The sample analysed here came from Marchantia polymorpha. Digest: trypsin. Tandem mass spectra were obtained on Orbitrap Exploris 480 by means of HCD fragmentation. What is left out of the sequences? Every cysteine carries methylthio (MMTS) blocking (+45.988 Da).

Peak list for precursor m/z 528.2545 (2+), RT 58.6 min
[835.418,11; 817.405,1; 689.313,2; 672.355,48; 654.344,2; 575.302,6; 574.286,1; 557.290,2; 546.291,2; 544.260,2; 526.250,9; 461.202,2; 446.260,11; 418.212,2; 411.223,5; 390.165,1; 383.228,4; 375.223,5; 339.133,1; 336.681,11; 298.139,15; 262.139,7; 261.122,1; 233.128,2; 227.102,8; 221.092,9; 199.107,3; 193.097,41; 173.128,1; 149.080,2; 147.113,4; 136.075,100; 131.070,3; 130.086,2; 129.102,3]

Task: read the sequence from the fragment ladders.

Precursor: m/z 528.2545; charge: 2+; neutral mass: 1054.494 Da.

y ions read from the C-terminal end; the starting point is water plus a proton (19.018):
y1 147.113: +128.095 = K
y2 262.139: +115.026 = D
y3 375.223: +113.084 = L/I
y4 446.260: +71.037 = A
y5 575.302: +129.042 = E
y6 672.355: +97.053 = P
y7 835.418: +163.063 = Y
Subtracting the last y ion from MH+: 220.08 = a gap (could be G + Y, in either order)

Combined: (220.08 Da)YPEALDK. These steps give only the mass of each gap. L = Leu or Ile.

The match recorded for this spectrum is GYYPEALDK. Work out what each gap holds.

GY weighs 220.085, for the gap of 220.08.
Whole peptide: calculated 1054.497 Da, measured 1054.494.

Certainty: 0.99
Fragment assignments: 129.102 -> y1-H2O; 130.086 -> y1-NH3; 136.075 -> imm Y; 147.113 -> y1; 193.097 -> a2; 199.107 -> internal-PE-CO; 221.092 -> b2; 227.102 -> internal-PE; 233.128 -> internal-YP-CO; 261.122 -> internal-YP; 262.139 -> y2; 298.139 -> internal-PEA; 336.681 -> y6(2+); 375.223 -> y3; 390.165 -> internal-YPE; 411.223 -> internal-PEAL; 418.212 -> y7(2+); 446.260 -> y4; 461.202 -> internal-YPEA; 526.250 -> internal-PEALD; 557.290 -> y5-H2O; 575.302 -> y5; 654.344 -> y6-H2O; 672.355 -> y6; 817.405 -> y7-H2O; 835.418 -> y7